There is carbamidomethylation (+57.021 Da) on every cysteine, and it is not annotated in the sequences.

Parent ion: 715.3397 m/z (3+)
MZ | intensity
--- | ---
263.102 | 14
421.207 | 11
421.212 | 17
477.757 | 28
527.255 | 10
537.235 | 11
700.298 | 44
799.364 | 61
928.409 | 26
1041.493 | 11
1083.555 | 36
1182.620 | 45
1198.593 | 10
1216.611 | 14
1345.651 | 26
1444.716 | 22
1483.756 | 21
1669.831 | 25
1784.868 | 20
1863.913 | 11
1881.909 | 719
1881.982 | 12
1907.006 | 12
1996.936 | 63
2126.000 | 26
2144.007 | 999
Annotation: 537.24 is y5, 700.30 is y6, 799.36 is y7, 928.41 is y8, 1041.49 is y9, 1483.76 is y13, 1669.83 is y14, 1784.87 is y15, 1881.91 is y16, 1996.94 is y17, 263.10 is b2, 1216.61 is b10, 1345.65 is b11, 1444.72 is b12, 1863.91 is y16-H2O, 1198.59 is b10-H2O, 2144.01 is parent
Possible peptides:
  FDPN[+0.9840]WKKADIEVYDMSGK	0.95
PTMs: deamidation on N4
Elemental formula: C97H142N22O31S
Precursor mass error: +1.9 ppm
Explained intensity: 91%
Observed mass: 2142.997 Da

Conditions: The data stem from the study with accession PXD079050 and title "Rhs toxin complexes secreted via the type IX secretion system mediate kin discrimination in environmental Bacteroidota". Source organism: Chryseobacterium nematophagum. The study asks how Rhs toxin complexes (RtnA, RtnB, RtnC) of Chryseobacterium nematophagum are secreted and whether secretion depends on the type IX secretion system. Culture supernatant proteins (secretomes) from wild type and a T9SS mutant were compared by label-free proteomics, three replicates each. Sample details: material: culture supernatant (secreted proteins); genotype: wild type; time: overnight culture; extract: TCA precipitation. Proteolytic enzyme: trypsin. These spectra were measured on timsTOF HT.